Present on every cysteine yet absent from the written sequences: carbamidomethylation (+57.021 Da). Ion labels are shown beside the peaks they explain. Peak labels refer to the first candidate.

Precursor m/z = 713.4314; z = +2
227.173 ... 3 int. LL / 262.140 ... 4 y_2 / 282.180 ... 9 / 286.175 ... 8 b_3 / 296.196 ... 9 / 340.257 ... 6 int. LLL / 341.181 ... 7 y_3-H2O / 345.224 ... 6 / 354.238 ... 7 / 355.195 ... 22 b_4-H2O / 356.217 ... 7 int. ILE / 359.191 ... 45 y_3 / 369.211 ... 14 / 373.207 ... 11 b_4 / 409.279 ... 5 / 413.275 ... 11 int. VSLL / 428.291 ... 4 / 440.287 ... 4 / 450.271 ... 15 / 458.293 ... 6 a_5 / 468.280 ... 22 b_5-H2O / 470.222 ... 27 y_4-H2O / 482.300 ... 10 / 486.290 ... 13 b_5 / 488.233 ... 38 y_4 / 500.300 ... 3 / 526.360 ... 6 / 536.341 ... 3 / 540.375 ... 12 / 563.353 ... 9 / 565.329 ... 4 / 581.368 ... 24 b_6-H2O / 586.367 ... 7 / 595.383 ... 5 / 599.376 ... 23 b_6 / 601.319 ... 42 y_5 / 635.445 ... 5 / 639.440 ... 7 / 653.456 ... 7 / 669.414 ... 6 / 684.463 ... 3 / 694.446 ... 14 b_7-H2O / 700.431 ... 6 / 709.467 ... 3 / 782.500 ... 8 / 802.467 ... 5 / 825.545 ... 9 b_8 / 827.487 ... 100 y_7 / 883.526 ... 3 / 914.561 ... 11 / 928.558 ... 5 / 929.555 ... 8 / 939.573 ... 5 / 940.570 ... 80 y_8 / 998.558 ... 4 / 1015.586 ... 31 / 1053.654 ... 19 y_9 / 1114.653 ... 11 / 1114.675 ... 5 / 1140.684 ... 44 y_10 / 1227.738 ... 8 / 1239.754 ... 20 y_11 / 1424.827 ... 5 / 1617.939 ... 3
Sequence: SVVSLLLILEPDK [99%]
Elemental formula: C66H116N14O20; Calculated monoisotopic mass: 1424.8490 Da; Error: -0.6 ppm; Matched intensity: 68%; Cleavages seen: 9 of 12; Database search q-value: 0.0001; Taxon: Mus musculus; Residues the ladder does not order: S1-V2, D12-K13

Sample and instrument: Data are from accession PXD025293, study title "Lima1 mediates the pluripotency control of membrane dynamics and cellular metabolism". The biological material was derived from Mus musculus. The protease used was trypsin. MS/MS acquired on timsTOF Pro. Charge deconvolution was applied to those fragments whose charge was readable.